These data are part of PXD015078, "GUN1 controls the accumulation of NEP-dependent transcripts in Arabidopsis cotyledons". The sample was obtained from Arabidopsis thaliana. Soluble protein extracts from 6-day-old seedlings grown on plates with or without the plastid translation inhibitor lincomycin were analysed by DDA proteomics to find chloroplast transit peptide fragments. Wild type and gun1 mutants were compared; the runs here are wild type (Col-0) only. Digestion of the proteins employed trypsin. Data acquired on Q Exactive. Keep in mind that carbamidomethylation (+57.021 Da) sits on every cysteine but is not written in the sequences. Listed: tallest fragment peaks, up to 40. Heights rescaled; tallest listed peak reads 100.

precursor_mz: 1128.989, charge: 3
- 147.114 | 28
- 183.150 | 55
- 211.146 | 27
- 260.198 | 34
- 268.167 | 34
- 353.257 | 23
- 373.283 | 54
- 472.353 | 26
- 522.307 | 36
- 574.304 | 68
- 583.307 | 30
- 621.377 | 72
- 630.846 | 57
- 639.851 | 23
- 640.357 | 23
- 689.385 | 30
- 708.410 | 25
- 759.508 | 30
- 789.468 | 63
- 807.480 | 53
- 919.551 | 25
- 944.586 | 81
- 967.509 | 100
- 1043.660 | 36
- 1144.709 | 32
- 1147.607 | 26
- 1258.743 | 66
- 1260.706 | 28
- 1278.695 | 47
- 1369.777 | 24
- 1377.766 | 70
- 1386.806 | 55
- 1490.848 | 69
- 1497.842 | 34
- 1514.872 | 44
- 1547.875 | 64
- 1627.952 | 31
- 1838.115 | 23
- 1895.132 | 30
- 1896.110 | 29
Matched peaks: y1 +K (147.114); y2 +L (260.198); y3 +L (373.283); y4 +V (472.353); y7 +SSL (759.508); y9 +NA (944.586); y10 +V (1043.660); y11 +T (1144.709); y12 +N (1258.743); y13 +Q (1386.806); y14 +Q (1514.872); y15 +L (1627.952); y17 +PI (1838.115); y17^2 (919.551); y18 +G (1895.132); b5 (522.307); b6 +V (621.377); b7 +S (708.410); b8 +V (807.480); b9 +C (967.509); b11^2 +PT (583.307); b12 +L (1278.695); b12^2 (639.851); b13 +V (1377.766); b13^2 (689.385); b14 +L (1490.848); b15 +G (1547.875); y13-NH3 (1369.777); y14-NH3 (1497.842); b8-H2O (789.468); b11-H2O (1147.607); b11-H2O^2 (574.304); b12-H2O^2 (630.846); internal-PI-CO (183.150); internal-PI (211.146); internal-LGP (268.167); b12^2 isotope (640.357)
Proposed sequence: TGLHLVSVCPTLVLGPILQQNTVNASSLVLLK
P(correct): 99%
Other contenders: none close
PTMs: only the fixed ones
Elemental formula: C152H262N40O44S
Theoretical neutral mass: 3383.9214 Da
Cleavages seen: 22 of 31